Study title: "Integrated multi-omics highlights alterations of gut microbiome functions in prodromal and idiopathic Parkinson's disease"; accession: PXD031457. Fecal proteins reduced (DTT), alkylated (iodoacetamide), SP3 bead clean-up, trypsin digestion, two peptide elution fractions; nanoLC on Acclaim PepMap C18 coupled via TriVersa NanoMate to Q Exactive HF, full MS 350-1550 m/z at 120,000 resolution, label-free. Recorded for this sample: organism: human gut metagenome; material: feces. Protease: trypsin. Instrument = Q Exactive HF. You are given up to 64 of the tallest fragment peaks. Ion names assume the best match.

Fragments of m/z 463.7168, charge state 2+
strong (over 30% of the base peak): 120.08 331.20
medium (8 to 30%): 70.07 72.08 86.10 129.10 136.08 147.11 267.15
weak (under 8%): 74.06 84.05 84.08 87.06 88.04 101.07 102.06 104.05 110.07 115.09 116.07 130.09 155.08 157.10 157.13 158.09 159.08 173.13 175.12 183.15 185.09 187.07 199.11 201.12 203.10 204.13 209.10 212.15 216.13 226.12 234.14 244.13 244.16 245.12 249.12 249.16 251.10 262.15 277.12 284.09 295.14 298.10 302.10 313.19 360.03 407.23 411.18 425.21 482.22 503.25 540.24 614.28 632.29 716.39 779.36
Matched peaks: 70.07 P immonium; 84.05 E-H2O immonium; 84.08 K-NH3 immonium; 88.04 D immonium; 102.06 E immonium; 120.08 F immonium; 129.10 y1-H2O; 130.09 y1-NH3; 147.11 y1; 157.10 internal-PS-CO; 159.08 internal-EG-CO; 185.09 internal-PS; 187.07 internal-EG; 216.13 y2-H2O; 234.14 y2; 249.12 internal-FE-CO; 267.15 a2; 277.12 internal-FE; 284.09 internal-EGD-H2O; 295.14 b2; 302.10 internal-EGD; 313.19 y3-H2O; 331.20 y3; 503.25 y5; 614.28 y6-H2O; 632.29 y6; 779.36 y7
Peptide call: FFEGDPSK
Certainty: confident, 99%
Calculated monoisotopic mass: 925.4181 Da | Cleavages seen: 6 of 7 | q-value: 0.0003